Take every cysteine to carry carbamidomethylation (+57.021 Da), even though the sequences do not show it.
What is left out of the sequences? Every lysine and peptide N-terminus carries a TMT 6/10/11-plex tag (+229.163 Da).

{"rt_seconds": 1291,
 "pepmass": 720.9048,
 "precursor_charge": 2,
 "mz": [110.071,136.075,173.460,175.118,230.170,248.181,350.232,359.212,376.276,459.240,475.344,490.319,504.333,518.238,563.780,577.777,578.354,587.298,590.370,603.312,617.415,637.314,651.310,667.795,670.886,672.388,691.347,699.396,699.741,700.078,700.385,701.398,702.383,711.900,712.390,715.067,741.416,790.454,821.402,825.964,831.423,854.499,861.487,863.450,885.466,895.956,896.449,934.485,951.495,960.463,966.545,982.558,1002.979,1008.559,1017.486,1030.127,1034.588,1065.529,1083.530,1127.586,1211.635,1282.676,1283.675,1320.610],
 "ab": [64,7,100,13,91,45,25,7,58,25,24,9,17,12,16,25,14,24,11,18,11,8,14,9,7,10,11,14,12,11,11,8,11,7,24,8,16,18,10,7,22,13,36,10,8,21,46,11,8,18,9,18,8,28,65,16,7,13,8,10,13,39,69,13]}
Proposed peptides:
1. NDQIYAMK 0.90
Mods: only the fixed ones
Theoretical neutral mass: 1439.7848 Da
Matched intensity: 26%
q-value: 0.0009
Species: Homo sapiens
Order taken from the database: N1-D2
Annotated peaks: intact tag 230.170; y(1) 376.276; b(2) 459.240; b(3) 587.298; parent-NH3 2+ 712.390; y(6) 982.558; y(4) 741.416; y(3) 578.354; y(5) 854.499; b(7) 1065.529; b(4) 700.385; b(6) 934.485; a(4) 672.388; b(5) 863.450; parent-H2O 2+ 711.900; Y immonium 136.075
Probably co-isolated: GNAMVEEGHFAAEDVK/3 at m/z 721.37, with y(2) 475.344; y(3) 590.370; b(4) 603.312; b(5) 702.383; y(5) 790.454; b(6) 831.423; y(6) 861.487; b(7) 960.463; y(7) 1008.559; b(8) 1017.486

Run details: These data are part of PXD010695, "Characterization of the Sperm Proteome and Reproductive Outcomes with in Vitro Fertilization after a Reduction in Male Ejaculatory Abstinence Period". Material from Homo sapiens was analysed. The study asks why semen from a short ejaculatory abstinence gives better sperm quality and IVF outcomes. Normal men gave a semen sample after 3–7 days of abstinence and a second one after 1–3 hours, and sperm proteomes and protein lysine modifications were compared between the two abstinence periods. Sample conditions: material: sperm from semen; clinical group: normal. The protease used was trypsin. Instrument and fragmentation method: Orbitrap Fusion, HCD.